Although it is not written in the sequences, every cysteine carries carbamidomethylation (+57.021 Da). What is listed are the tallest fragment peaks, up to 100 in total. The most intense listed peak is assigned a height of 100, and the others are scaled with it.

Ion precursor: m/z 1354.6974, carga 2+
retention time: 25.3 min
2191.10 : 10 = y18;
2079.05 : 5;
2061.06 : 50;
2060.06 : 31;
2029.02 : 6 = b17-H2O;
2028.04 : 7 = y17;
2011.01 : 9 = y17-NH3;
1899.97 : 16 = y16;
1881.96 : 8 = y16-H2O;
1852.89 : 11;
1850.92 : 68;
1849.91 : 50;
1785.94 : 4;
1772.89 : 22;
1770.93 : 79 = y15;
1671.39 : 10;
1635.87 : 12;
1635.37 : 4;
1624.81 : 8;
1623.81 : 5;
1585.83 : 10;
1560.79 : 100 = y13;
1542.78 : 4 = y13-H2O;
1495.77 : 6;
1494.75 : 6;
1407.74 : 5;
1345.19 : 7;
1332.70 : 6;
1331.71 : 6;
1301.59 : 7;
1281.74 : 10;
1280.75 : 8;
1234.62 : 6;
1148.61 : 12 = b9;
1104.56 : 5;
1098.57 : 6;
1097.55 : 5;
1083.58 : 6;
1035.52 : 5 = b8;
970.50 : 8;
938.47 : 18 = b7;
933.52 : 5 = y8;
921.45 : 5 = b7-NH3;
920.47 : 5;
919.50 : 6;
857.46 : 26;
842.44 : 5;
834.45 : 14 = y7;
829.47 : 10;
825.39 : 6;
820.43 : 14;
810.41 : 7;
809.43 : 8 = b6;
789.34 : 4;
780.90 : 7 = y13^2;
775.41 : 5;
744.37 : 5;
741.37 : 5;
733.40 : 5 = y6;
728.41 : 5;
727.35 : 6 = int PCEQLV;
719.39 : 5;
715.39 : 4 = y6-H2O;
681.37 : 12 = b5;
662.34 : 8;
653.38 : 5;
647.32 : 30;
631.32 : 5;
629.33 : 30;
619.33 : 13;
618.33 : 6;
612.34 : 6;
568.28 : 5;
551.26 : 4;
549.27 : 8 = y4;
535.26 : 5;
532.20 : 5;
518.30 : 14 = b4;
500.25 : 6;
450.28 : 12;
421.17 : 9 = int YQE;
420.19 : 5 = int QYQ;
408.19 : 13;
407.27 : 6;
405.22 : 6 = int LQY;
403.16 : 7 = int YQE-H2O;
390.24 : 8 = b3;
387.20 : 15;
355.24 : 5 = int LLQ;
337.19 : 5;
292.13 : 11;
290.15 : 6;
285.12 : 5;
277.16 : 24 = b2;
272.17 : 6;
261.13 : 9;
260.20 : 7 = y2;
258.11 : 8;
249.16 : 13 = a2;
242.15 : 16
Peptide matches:
1. YLLQYQEPIPCEQLVTALCD[+14.0157]IK (prob. 0.75)
2. YLLQYQEPIPCE[+14.0157]QLVTALCDIK (prob. 0.10)
Protein: Proteasome subunit alpha type-4 (PSMA4, P25789); Protein positions: 97-118; Species: Homo sapiens; Observed mass: 2707.380 Da

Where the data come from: The biological source of the sample is Homo sapiens. Sample details: strain: MDA-MB-231; material: cells; genotype: stable expression of Flag-UFL1; treatment: MG132; anti-Flag pull-down of Flag-UFL1; time: 6 h MG132; extract: anti-Flag immunoprecipitate, in-gel tryptic digest. The digest was prepared with trypsin. Setup: Q Exactive, HCD.